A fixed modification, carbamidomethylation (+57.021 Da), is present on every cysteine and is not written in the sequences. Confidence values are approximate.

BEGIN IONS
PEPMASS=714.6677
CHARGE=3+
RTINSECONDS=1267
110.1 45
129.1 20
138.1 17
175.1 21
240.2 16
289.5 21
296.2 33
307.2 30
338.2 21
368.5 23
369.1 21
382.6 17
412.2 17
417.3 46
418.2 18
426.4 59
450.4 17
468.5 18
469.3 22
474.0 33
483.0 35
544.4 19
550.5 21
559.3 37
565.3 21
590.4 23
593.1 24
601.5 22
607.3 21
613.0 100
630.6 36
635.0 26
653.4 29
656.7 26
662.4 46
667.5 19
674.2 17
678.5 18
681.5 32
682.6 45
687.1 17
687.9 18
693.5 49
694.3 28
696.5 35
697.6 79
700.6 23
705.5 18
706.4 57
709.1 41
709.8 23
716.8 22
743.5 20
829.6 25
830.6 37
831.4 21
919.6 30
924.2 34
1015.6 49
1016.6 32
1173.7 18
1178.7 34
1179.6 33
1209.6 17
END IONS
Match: TGHAM[Oxidation]LHSLYGQSLAHDCK - 99%
Modified residues: oxidation on M5
Formula: C90H140N28O29S2
Calculated monoisotopic mass: 2140.9782 Da
Precursor mass error: +1.4 ppm
Share of listed intensity explained: 41%
Observed mass: 2140.981 Da
Peak assignments: 613.0 (b(17)^3), 426.4 (b(8)^2), 1015.6 (y(9)), 662.4 (y(17)^3), 110.1 (Imm-H), 709.1 (p-H2O^3), 830.6 (y(7)), 559.3 (y(4)), 630.6 (y(5)), 483.0 (b(9)^2), 1178.7 (y(10)), 924.2 (y(16)^2), 296.2 (b(3)), 474.0 (b(9)-H2O^2), 1016.6 (y(9) 13C), 307.2 (y(2)), 593.1 (b(11)^2 or y(15)^3), 700.6 (b(13)^2), 831.4 (y(7) 13C), 743.5 (y(6))

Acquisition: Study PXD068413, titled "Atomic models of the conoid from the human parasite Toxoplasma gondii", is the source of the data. Species of origin: Toxoplasma gondii. Digestion enzyme: trypsin. Instrument used: Orbitrap Eclipse. Low-resolution MS/MS; allow 0.5 m/z on fragment masses.